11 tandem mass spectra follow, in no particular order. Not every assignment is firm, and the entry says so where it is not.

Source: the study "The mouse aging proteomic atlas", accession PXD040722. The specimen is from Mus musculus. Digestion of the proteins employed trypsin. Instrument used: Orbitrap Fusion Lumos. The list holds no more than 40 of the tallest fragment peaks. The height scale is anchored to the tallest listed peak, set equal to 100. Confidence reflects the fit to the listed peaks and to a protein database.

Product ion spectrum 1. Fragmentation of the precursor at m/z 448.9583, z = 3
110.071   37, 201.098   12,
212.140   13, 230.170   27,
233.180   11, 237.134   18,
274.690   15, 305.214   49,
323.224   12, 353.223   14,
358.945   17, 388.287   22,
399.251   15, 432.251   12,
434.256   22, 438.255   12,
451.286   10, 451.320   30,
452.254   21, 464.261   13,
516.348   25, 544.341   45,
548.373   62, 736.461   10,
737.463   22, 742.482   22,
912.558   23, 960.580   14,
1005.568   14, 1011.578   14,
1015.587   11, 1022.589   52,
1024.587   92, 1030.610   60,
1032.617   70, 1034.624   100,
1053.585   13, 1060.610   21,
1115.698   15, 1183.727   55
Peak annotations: y1 = 451.320 | y2 = 548.373 | y2++ = 274.690 | y4 = 742.482 | b5++ = 399.251 | tag ion = 305.214
Top candidate: [TMTpro]-AARPPPK[TMTpro] (good, 85%) / none of these (speculative, 15%)
PTMs: a TMTpro tag on the N-terminus and a TMTpro tag on K7; Formula: C49[13C]14H107N13[15N]4O14; Calculated mass: 1343.8534 Da; Protein: EG331392 protein (Gm5124, B2RQA0); Organism: Mus musculus; Measured neutral mass: 1343.853 Da

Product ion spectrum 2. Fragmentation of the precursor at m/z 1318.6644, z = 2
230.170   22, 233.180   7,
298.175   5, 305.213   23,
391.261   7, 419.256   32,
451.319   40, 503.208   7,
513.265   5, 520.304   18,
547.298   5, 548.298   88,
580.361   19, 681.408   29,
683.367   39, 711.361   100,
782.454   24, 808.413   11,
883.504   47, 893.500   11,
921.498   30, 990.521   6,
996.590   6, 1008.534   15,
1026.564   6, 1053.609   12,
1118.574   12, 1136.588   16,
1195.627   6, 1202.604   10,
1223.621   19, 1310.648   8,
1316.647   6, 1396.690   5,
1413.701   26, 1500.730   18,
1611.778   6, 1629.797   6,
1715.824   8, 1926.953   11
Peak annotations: y1 = 451.319 | y2 = 580.361 | y3 = 681.408 | y4 = 782.454 | y5 = 883.504 | y6 = 996.590 | y7 = 1053.609 | y8 = 1202.604 | y9 = 1316.647 | y10 = 1413.701 | y11 = 1500.730 | y13 = 1715.824 | b1 = 419.256 | b2 = 548.298 | b3 = 711.361 | b4 = 808.413 | b5 = 921.498 | b6 = 1008.534 | b7 = 1136.588 | b8 = 1223.621 | b6-H2O = 990.521 | b7-H2O = 1118.574 | a1 = 391.261 | a2 = 520.304 | a3 = 683.367 | a5 = 893.500 | a8 = 1195.627 | internal-PLS = 298.175 | internal-PLSQS = 513.265 | tag ion = 305.213
Top candidate: [+304.2071]-NEYPLSQSPNC[+45.9877]GITTTEK[+304.2071] (good, 90%)
Protein: Titin (Ttn, A2ASS6); Organism: Mus musculus; Measured neutral mass: 2635.314 Da

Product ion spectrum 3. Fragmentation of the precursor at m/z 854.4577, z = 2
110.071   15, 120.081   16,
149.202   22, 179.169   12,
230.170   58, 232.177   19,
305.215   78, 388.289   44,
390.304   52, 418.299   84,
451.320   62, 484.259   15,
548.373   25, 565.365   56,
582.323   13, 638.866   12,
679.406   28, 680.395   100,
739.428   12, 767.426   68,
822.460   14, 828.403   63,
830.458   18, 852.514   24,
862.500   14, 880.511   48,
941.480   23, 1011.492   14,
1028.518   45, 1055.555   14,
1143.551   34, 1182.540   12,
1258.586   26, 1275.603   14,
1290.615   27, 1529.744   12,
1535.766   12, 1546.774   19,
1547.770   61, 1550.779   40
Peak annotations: y1 = 451.320 | y3 = 679.406 | y4 = 828.403 | y5 = 941.480 | y6 = 1028.518 | y8 = 1290.615 | b1 = 418.299 | b2 = 565.365 | b3 = 680.395 | b4 = 767.426 | b5 = 880.511 | b7 = 1143.551 | b5-H2O = 862.500 | b6-H2O = 1011.492 | a1 = 390.304 | a4 = 739.428 | a5 = 852.514 | imm(F) = 120.081 | tag ion = 305.215
Top candidate: [+304.2071]-LFDSIC[+45.9877]NNK[+304.2071] (good, 90%)
Measured neutral mass: 1706.901 Da

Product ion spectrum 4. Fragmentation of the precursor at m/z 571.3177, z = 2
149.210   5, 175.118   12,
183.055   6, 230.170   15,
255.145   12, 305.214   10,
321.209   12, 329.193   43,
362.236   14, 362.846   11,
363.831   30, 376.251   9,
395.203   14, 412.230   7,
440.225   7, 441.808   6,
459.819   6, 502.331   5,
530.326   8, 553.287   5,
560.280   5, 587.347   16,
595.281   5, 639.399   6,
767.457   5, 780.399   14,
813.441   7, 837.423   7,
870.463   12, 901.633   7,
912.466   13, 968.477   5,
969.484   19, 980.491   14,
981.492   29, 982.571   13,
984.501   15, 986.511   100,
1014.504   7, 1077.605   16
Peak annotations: y1 = 175.118 | y3 = 329.193 | y8 = 780.399 | b1 = 362.236 | b3 = 530.326 | b4 = 587.347 | b6 = 813.441 | b7 = 870.463 | y2-NH3 = 255.145 | y6-NH3 = 595.281 | a3 = 502.331 | tag ion = 305.214
Top candidate: [TMTpro]-GAPGEPGPR (fair, 80%) / [TMTpro]-GAPGPEGPR (speculative, 15%)
Two adjacent residues could be the other way round.
Measured neutral mass: 1140.621 Da

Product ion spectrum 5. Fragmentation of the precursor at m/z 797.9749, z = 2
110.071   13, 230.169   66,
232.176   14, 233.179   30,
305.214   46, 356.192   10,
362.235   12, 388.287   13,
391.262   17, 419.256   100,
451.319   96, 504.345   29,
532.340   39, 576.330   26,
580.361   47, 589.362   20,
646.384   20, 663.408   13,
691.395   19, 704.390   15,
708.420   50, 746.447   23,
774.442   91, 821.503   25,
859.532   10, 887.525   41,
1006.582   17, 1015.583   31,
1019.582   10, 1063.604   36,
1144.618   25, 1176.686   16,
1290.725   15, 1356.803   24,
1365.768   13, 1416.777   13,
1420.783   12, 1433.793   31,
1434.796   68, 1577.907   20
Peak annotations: y1 = 451.319 | y2 = 580.361 | y3 = 708.420 | y4 = 821.503 | y6 = 1006.582 | y7 = 1063.604 | y8 = 1176.686 | b1 = 419.256 | b2 = 532.340 | b3 = 589.362 | b4 = 646.384 | b5 = 774.442 | b6 = 887.525 | b7 = 1015.583 | b8 = 1144.618 | y3-NH3 = 691.395 | a1 = 391.262 | a2 = 504.345 | a5 = 746.447 | a6 = 859.532 | internal-IGGQ = 356.192 | tag ion = 305.214
Top candidate: [TMTpro]-NIGGQIQEK[TMTpro] (firm, 99%)
PTMs: a TMTpro tag on the N-terminus and a TMTpro tag on K9; Formula: C57[13C]14H121N15[15N]4O21; Calculated mass: 1593.9336 Da; Protein: Protein unc-45 homolog A (Unc45a, Q99KD5); Organism: Mus musculus; Measured neutral mass: 1593.935 Da

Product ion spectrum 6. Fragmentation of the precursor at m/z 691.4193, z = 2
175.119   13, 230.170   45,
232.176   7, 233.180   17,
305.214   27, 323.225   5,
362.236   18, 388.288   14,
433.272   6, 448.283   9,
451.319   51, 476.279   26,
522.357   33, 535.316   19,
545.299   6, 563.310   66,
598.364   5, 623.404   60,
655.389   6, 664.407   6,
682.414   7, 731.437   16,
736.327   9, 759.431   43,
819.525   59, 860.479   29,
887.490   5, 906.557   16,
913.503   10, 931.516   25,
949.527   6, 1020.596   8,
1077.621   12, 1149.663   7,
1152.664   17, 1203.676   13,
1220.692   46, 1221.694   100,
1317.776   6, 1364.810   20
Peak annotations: y1 = 451.319 | y2 = 522.357 | y3 = 623.404 | y5 = 819.525 | y6 = 906.557 | y7 = 1020.596 | b1 = 362.236 | b2 = 476.279 | b3 = 563.310 | b5 = 759.431 | b6 = 860.479 | b7 = 931.516 | b3-H2O = 545.299 | b7-H2O = 913.503 | a2 = 448.283 | a3 = 535.316 | a5 = 731.437 | prec-H2O++ = 682.414 | tag ion = 305.214
Top candidate: [TMTpro]-GNSPVTAK[TMTpro] (firm, 99%)
PTMs: a TMTpro tag on the N-terminus and a TMTpro tag on K8; Formula: C48[13C]14H106N12[15N]4O18; Calculated mass: 1380.8222 Da; Protein: p21-activated protein kinase-interacting protein 1 (Pak1ip1, Q9DCE5); Organism: Mus musculus; Measured neutral mass: 1380.824 Da

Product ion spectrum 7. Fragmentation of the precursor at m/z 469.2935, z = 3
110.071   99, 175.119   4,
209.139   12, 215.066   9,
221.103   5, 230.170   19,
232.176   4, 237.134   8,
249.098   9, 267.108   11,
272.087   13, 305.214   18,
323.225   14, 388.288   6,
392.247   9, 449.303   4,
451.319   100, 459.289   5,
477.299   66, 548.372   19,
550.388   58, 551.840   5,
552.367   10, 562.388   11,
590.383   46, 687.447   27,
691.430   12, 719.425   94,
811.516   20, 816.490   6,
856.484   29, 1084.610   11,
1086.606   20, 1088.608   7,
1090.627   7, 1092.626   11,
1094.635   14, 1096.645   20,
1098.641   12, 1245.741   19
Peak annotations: y1 = 451.319 | y2 = 550.388 | y3 = 687.447 | y4 = 816.490 | b2 = 477.299 | b3 = 590.383 | b4 = 719.425 | b5 = 856.484 | b2-H2O = 459.289 | a2 = 449.303 | a3 = 562.388 | a4 = 691.430 | internal-HV-CO = 209.139 | internal-HV = 237.134 | internal-EH-H2O = 249.098 | internal-EH = 267.108 | imm(H) = 110.071 | tag ion = 305.214
Top candidate: [TMTpro]-TAIEHVK[TMTpro] (firm, 99%)
PTMs: a TMTpro tag on the N-terminus and a TMTpro tag on K7; Formula: C51[13C]14H110N12[15N]4O17; Calculated mass: 1404.8586 Da; Protein: Nucleotidyltransferase MB21D2 (Mb21d2, Q8C525); Organism: Mus musculus; Measured neutral mass: 1404.859 Da

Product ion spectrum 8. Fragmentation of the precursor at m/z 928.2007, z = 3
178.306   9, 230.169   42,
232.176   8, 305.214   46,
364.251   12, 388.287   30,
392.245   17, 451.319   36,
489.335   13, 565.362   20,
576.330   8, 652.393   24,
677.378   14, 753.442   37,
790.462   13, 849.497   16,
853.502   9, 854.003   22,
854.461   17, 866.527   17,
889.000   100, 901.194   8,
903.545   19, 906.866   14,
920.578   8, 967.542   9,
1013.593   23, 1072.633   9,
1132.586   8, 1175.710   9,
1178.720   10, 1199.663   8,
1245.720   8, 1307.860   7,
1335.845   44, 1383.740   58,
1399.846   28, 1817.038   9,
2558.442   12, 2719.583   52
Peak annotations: y1 = 451.319 | y2 = 565.362 | y3 = 652.393 | y4 = 753.442 | y5 = 866.527 | y6 = 1013.593 | y8 = 1199.663 | y10 = 1383.740 | b1 = 392.245 | b5 = 854.461 | b6 = 967.542 | b7 = 1399.846 | y5-NH3 = 849.497 | b3-CH4SO = 576.330 | b4-CH4SO = 677.378 | b5-CH4SO = 790.462 | b6-CH4SO = 903.545 | b7-CH4SO = 1335.845 | a1 = 364.251 | prec-CH4SO+++ = 906.866 | tag ion = 305.214
Top candidate: [TMTpro]-SM[Oxidation]TTILK[TMTpro]PSADFLTSNK[TMTpro] (firm, 99%)
PTMs: a TMTpro tag on the N-terminus, oxidation on M2, a TMTpro tag on K7 and a TMTpro tag on K17; Formula: C105[13C]21H211N23[15N]6O37S; Calculated mass: 2781.5768 Da; Protein: Dedicator of cytokinesis protein 9 (Dock9, Q8BIK4); Organism: Mus musculus; Measured neutral mass: 2781.580 Da

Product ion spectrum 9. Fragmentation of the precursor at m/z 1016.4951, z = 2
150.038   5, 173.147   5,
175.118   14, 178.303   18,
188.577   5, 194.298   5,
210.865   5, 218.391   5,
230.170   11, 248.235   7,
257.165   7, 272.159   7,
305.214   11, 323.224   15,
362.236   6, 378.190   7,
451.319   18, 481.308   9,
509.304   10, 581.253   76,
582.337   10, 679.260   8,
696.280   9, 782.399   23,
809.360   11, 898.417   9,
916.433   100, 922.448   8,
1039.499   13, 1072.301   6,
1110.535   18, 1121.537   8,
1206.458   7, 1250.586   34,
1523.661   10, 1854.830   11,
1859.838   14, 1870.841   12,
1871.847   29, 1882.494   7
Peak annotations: y1 = 175.118 | y5 = 581.253 | y6 = 696.280 | y7 = 809.360 | y8 = 922.448 | y10 = 1121.537 | y11 = 1250.586 | b1 = 362.236 | b2 = 509.304 | b5 = 782.399 | b7 = 1039.499 | b8 = 1110.535 | y6-NH3 = 679.260 | a2 = 481.308 | tag ion = 305.214
Top candidate: [+304.2071]-GFGTDEQAIIDC[+45.9877]LGSR (good, 90%)
Protein: Annexin A11 (Anxa11, P97384); Organism: Mus musculus; Measured neutral mass: 2030.976 Da

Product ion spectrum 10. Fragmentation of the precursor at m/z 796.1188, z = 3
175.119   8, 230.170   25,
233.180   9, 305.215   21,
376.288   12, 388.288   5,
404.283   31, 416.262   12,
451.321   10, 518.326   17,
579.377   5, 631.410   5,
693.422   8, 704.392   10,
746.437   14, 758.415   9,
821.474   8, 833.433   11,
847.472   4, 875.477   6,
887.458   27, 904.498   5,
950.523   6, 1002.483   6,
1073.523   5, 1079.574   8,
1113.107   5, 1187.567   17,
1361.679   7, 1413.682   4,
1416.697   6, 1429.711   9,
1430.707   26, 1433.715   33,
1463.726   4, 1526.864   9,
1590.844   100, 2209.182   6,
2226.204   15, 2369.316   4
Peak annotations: y1 = 451.321 | y2 = 579.377 | y3 = 693.422 | y4 = 821.474 | y5 = 950.523 | y6 = 1079.574 | b1 = 404.283 | b2 = 518.326 | b3 = 631.410 | b4 = 746.437 | b5 = 875.477 | b9++ = 847.472 | a1 = 376.288 | tag ion = 305.215
Top candidate: [TMTpro]-VNIDEK[TMTpro]EEQNQK[TMTpro] (firm, 99%)
PTMs: a TMTpro tag on the N-terminus, a TMTpro tag on K6 and a TMTpro tag on K12; Formula: C84[13C]21H175N21[15N]6O34; Calculated mass: 2385.3321 Da; Protein: Neurobeachin like 1 (Nbeal1, E9PYP2); Organism: Mus musculus; Measured neutral mass: 2385.335 Da

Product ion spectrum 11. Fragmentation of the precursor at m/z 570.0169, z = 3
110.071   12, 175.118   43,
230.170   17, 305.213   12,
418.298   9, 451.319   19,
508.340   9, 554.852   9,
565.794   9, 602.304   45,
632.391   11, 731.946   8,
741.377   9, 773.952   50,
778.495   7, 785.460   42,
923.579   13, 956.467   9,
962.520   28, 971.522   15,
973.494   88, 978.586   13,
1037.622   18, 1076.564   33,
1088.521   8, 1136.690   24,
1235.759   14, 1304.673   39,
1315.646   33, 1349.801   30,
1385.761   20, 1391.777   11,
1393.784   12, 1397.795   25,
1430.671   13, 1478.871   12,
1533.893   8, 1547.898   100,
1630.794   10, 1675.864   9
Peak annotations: y1 = 175.118 | y7 = 785.460 | y9 = 971.522 | b3 = 923.579 | b4 = 1037.622 | b5 = 1136.690 | b6 = 1235.759 | b7 = 1349.801 | b8++ = 731.946 | tag ion = 305.213
Top candidate: [TMTpro]-K[TMTpro]ADNVVNIAR (firm, 99%)
PTMs: a TMTpro tag on the N-terminus and a TMTpro tag on K1; Formula: C62[13C]14H132N18[15N]4O21; Calculated mass: 1707.0288 Da; Protein: MKIAA0225 protein (Nup205, Q6ZQG1); Organism: Mus musculus; Measured neutral mass: 1707.029 Da